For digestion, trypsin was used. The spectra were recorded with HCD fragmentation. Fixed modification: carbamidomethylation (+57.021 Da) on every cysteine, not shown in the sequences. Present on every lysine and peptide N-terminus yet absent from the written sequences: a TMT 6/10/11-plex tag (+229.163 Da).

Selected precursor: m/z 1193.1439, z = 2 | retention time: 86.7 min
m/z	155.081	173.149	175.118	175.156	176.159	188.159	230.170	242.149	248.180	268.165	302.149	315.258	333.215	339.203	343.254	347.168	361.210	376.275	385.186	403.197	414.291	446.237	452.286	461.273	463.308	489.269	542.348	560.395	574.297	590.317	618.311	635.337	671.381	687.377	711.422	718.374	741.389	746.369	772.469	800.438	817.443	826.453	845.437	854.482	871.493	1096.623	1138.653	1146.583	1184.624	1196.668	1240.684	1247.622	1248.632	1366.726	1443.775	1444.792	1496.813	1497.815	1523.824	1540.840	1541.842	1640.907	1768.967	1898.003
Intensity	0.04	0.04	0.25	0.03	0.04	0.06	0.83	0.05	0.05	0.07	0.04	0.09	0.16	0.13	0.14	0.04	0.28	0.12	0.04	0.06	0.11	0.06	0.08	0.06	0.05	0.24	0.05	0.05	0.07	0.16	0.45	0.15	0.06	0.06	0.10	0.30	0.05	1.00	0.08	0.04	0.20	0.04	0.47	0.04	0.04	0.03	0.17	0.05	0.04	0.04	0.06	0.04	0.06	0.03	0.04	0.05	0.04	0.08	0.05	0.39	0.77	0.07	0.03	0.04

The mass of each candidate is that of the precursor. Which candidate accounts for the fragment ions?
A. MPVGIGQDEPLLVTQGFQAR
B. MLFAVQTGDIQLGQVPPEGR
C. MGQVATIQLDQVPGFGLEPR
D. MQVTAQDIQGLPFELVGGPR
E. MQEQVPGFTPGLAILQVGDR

E, i.e. MQEQVPGFTPGLAILQVGDR. Matching b and y ions: 3 for A, 2 for B, 4 for C, 4 for D and 16 for E.

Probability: 99%
Peak identities: y1 +R 175.118, y3 +GD 347.168, y4 +V 446.237, y5 +Q 574.297, y6 +L 687.377, y8 +AI 871.493, y11 +PGL 1138.653, y14 +GFT 1443.775, y15 +P 1540.840, b1 +M 361.210, b2 +Q 489.269, b3 +E 618.311, b4 +Q 746.369, b5 +V 845.437, b8 +PGF 1146.583, b9 +T 1247.622, y8-NH3 854.482, y15-NH3 1523.824, a1 333.215, a2 461.273, a3 590.317, a4 718.374, a5 817.443, precursor-NH3++ 1184.624, int(PG) 155.081, int(LQ) 242.149, int(PGL) 268.165, int(PGF) 302.149, int(PGLA) 339.203, int(PGFT) 403.197, int(PGLAI) 452.286, whole tag 230.170